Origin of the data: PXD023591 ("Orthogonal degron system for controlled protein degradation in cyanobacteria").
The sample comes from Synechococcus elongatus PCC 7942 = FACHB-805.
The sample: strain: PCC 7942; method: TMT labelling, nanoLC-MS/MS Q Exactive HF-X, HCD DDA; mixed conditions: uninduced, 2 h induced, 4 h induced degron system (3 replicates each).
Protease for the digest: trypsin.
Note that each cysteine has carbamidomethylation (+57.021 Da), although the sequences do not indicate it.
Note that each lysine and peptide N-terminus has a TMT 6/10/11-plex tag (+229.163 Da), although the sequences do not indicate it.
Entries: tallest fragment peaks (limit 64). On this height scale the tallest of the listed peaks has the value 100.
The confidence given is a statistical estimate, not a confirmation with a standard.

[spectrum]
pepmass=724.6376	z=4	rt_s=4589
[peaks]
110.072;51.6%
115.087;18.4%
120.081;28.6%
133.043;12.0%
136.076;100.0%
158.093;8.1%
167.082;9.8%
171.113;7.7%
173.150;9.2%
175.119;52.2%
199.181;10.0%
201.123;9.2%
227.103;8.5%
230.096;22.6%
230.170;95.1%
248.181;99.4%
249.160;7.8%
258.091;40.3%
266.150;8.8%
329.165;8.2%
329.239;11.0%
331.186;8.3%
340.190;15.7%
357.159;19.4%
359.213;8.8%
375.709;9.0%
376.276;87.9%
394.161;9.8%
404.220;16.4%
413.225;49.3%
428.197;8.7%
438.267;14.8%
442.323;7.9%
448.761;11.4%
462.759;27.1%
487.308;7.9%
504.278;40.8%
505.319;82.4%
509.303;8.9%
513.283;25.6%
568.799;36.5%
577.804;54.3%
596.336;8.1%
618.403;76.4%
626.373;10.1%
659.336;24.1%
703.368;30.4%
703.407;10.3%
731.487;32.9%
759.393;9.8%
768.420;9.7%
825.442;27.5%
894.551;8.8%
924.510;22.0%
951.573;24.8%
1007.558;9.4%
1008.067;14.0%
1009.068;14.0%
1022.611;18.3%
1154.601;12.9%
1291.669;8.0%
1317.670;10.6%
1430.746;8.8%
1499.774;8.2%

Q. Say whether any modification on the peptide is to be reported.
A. No, none.

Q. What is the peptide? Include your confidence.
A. AHASTAGVTEYLSPCVAGYLLEK, very high

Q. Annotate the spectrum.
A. 376.276 = y(1)+, 505.319 = y(2)+, 618.403 = y(3)+, 731.487 = y(4)+, 894.551 = y(5)+, 951.573 = y(6)+, 1022.611 = y(7)+, 438.267 = b(2)+, 509.303 = b(3)+, 596.336 = b(4)+, 768.420 = b(6)+, 825.442 = b(7)+, 413.225 = b(7)++, 924.510 = b(8)+, 462.759 = b(8)++, 513.283 = b(9)++, 1154.601 = b(10)+, 577.804 = b(10)++, 1317.670 = b(11)+, 659.336 = b(11)++, 1430.746 = b(12)+, 759.393 = b(13)++, 487.308 = y(2)-H2O+, 340.190 = b(5)-H2O++, 375.709 = b(6)-H2O++, 404.220 = b(7)-H2O++, 504.278 = b(9)-H2O++, 568.799 = b(10)-H2O++, 1499.774 = b(13)-H2O+, 171.113 = VA internal, 201.123 = VT internal, 230.096 = PC-CO internal, 258.091 = PC internal, 357.159 = PCV internal, 394.161 = TEY internal, 428.197 = PCVA internal, 110.072 = Imm-H, 133.043 = Imm-C(cam), 136.076 = Imm-Y, 230.170 = whole tag

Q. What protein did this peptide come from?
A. Phosphoglycerate kinase (pgk, Q31P73), residues 156 to 178.

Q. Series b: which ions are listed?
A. b2, b3, b4, b6, b7, b8, b9, b10, b11, b12 and b13.